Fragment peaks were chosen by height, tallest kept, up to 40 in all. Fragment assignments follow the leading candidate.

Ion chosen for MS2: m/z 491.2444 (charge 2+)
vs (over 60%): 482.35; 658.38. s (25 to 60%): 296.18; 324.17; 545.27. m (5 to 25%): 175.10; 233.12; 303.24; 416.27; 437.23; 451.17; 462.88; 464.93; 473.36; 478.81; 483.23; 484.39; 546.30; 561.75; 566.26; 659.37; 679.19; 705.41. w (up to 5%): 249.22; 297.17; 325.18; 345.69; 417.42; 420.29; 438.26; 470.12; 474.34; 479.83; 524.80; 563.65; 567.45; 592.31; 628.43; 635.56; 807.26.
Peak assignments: precursor-H2O 2+ = 482.35 | y5 = 658.38 | y4 = 545.27 | a2 = 296.18 | b2 = 324.17 | y3 = 416.27 | y5 isotope = 659.37 | b3 = 437.23 | b4 = 566.26 | y2 = 303.24 | y4 isotope = 546.30 | b5 = 679.19 | y1 = 175.10 | y3 isotope = 417.42 | b6 = 807.26 | b3 isotope = 438.26
Candidate: C(cam)YLELQR 99%
Modifications: carbamidomethylation on C1
Chemical formula: C42H68N12O13S
Explained intensity: 72%
Bond coverage: 5 of 6
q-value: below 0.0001
Neutral mass: 980.474 Da
Residues whose order the peaks leave open: C1-Y2

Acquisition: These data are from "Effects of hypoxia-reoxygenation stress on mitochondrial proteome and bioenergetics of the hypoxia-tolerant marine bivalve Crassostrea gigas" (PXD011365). The sample was sourced from Magallana gigas. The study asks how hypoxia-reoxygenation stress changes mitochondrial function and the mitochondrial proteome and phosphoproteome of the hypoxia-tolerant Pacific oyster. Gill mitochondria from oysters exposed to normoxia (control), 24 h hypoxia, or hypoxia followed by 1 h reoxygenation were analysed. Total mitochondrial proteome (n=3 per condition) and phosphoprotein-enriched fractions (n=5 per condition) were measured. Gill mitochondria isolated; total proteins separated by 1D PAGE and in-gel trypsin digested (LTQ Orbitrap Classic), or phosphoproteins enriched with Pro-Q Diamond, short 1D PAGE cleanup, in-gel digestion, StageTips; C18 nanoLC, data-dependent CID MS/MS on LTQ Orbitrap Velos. Digestion enzyme: trypsin. Fragments were measured at unit resolution, so match them within 0.5 m/z.